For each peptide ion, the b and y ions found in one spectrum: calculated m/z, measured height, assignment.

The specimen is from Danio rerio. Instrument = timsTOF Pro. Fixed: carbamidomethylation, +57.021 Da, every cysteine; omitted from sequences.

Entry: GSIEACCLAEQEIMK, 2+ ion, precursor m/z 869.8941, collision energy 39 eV
258.145	28.4 (b3)
278.153	23.4 (y2)
387.187	42.3 (b4)
391.237	25.1 (y3)
458.225	64.5 (b5)
520.280	49.8 (y4)
618.255	39.3 (b6)
648.339	18.4 (y5)
777.381	44.8 (y6)
778.286	15.1 (b7)
848.418	100.0 (y7)
891.370	25.5 (b8)
961.502	32.6 (y8)
962.407	20.9 (b9)
1091.450	11.7 (b10)
1121.533	30.1 (y9)
1219.508	5.0 (b11)
1281.564	19.7 (y10)
1348.551	13.4 (b12)
1352.601	8.4 (y11)
1461.635	13.4 (b13)

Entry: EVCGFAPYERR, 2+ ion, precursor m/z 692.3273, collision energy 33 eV
229.118	27.6 (b2)
331.220	100.0 (y2)
389.149	46.0 (b3)
446.170	31.0 (b4)
460.263	52.9 (y3)
664.276	25.3 (b6)
720.379	33.3 (y5)
791.416	59.8 (y6)
924.392	24.1 (b8)
938.484	12.6 (y7)
995.506	26.4 (y8)
1053.435	10.3 (b9)

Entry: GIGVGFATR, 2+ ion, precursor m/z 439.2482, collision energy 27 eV
228.134	21.3 (b3)
276.167	7.7 (y2)
347.204	21.3 (y3)
494.272	29.1 (y4)
551.294	100.0 (y5)
650.362	16.5 (y6)
707.383	41.9 (y7)
820.468	8.1 (y8)

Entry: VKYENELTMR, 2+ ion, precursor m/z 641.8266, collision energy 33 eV
228.171	25.9 (b2)
306.159	21.9 (y2)
391.234	70.1 (b3)
407.207	49.9 (y3)
520.277	25.6 (b4)
520.291	70.9 (y4)
634.320	19.4 (b5)
649.334	28.8 (y5)
763.362	6.0 (b6)
763.377	92.0 (y6)
876.446	6.8 (b7)
892.419	100.0 (y7)
977.494	6.6 (b8)
1055.483	45.0 (y8)
1183.578	7.1 (y9)

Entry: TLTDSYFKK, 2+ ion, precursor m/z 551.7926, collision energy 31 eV
215.139	11.9 (b2)
275.208	16.7 (y2)
316.187	5.4 (b3)
422.276	14.0 (y3)
431.214	1.9 (b4)
518.246	9.0 (b5)
585.340	30.5 (y4)
672.372	52.9 (y5)
681.309	8.2 (b6)
787.398	23.4 (y6)
888.446	100.0 (y7)
956.472	8.4 (b8)
1001.530	4.2 (y8)

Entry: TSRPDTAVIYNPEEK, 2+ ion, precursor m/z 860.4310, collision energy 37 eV
276.155	22.9 (y2)
345.188	57.7 (b3)
502.251	100.0 (y4)
557.268	24.0 (b5)
616.294	6.9 (y5)
658.315	15.4 (b6)
729.353	28.0 (b7)
779.357	32.6 (y6)
828.421	17.7 (b8)
892.441	13.1 (y7)
941.505	13.1 (b9)
1104.568	11.4 (b10)
1218.611	20.6 (b11)
1375.674	6.9 (y12)

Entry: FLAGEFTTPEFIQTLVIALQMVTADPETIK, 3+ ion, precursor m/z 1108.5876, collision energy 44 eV
261.160	5.0 (b2)
332.197	10.9 (b3)
361.245	39.3 (y3)
389.218	40.3 (b4)
490.287	27.9 (y4)
518.261	36.3 (b5)
587.340	52.3 (y5)
616.813	27.9 (y11(2+))
665.329	39.3 (b6)
673.355	13.9 (y12(2+))
702.367	9.5 (y6)
708.874	5.0 (y13(2+))
765.416	19.4 (y14(2+))
766.377	19.4 (b7)
773.404	26.4 (y7)
814.950	16.9 (y15(2+))
867.425	29.4 (b8)
871.492	10.0 (y16(2+))
874.452	38.3 (y8)
964.477	5.0 (b9)
973.520	30.4 (y9)
986.045	15.4 (y18(2+))
1042.587	19.4 (y19(2+))
1093.520	20.9 (b10)
1104.561	100.0 (y10)
1229.169	22.9 (y22(2+))
1232.619	38.3 (y11)
1240.589	27.4 (b11)
1279.693	6.5 (y23(2+))
1345.703	5.5 (y12)
1353.672	6.0 (b12)
1403.751	26.4 (y25(2+))
1416.740	4.5 (y13)
1481.731	19.4 (b13)
1529.824	6.0 (y14)
1532.302	6.0 (y28(2+))
1628.893	4.5 (y15)
1695.863	4.5 (b15)

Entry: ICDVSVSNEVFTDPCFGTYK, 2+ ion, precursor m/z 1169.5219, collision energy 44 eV
274.122	26.4 (b2)
310.176	47.1 (y2)
389.149	100.0 (b3)
411.224	55.2 (y3)
468.245	37.9 (y4)
488.217	72.4 (b4)
575.249	88.5 (b5)
615.314	29.9 (y5)
674.318	12.6 (b6)
775.344	39.1 (y6)
872.397	59.8 (y7)
875.393	21.8 (b8)
987.424	46.0 (y8)
1004.435	24.1 (b9)
1088.472	14.9 (y9)
1103.504	17.2 (b10)
1235.540	27.6 (y10)
1250.572	23.0 (b11)

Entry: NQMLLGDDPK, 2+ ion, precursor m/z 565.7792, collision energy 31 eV
243.109	21.0 (b2)
244.166	100.0 (y2)
374.149	47.0 (b3)
474.219	10.0 (y4)
487.233	43.0 (b4)
531.241	36.0 (y5)
644.325	30.0 (y6)
757.409	23.0 (y7)
888.450	60.0 (y8)